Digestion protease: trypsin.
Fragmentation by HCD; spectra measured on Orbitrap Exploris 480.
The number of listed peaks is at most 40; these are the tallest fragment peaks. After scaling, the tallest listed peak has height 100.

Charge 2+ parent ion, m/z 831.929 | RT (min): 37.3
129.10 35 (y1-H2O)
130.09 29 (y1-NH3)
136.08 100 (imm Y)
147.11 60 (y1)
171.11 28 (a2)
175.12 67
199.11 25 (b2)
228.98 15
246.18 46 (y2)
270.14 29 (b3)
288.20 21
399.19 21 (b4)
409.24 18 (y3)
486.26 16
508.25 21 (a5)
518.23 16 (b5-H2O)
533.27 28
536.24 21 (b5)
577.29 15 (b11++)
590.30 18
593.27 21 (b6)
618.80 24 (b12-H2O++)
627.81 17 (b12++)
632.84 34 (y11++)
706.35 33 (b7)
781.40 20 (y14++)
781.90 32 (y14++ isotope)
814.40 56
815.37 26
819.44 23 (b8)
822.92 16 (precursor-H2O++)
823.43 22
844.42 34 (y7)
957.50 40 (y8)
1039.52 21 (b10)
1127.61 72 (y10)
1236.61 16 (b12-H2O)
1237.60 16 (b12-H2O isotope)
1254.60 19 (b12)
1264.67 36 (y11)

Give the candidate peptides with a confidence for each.
TPAEHGILGYNTYVK
Confidence: 99%
Also possible: none found